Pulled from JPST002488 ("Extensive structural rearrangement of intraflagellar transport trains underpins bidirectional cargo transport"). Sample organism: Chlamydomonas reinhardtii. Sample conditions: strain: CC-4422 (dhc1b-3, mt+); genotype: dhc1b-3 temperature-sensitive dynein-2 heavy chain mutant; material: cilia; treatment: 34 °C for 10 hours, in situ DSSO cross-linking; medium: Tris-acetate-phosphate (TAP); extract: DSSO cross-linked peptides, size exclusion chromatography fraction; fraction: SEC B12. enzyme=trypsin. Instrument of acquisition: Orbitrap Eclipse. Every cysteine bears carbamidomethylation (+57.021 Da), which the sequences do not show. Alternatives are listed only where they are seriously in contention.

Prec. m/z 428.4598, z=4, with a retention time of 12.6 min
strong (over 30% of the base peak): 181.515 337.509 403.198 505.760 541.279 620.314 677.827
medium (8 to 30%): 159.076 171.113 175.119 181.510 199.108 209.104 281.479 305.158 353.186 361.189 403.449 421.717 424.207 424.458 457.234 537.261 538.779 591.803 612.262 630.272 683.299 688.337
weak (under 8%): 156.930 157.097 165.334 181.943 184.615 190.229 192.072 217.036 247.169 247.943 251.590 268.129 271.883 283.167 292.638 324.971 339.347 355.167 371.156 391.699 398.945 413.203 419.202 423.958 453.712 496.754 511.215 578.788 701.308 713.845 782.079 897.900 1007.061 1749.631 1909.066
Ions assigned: 175.119 = y1; 353.186 = y6^2; 421.717 = y7^2; 281.479 = y7^3; 457.234 = y8^2; 305.158 = y8^3; 505.760 = y9^2; 337.509 = y9^3; 541.279 = y10^2; 361.189 = y10^3; 591.803 = y11^2; 620.314 = y12^2; 677.827 = y13^2; 537.261 = y16^3; 403.198 = y16^4; 199.108 = b2; 630.272 = b7; 701.308 = b8; 688.337 = y6-NH3; 413.203 = y7-NH3^2; 496.754 = y9-H2O^2; 268.129 = b3-H2O; 511.215 = b6-H2O; 612.262 = b7-H2O; 683.299 = b8-H2O; 171.113 = a2; 423.958 = prec-H2O^4; 424.207 = prec-NH3^4; 159.076 = int(SA); 209.104 = int(AH); 371.156 = int(PSAD); 403.449 = y16^4 M+1; 424.458 = prec-NH3^4 M+1
Possible identities:
#1 TPSADGTAPAHGSTERR	99%
Mods: none
Chemical formula: C68H111N25O27
Mass error: +1.1 ppm
Share of listed intensity explained: 74%
Bonds covered: 11 of 16
Protein: RNA polymerase I-specific transcription initiation factor RRN3 (CHLRE_03g207950v5, A0A2K3DYV6)
Species: Chlamydomonas reinhardtii
Precursor neutral mass: 1709.810 Da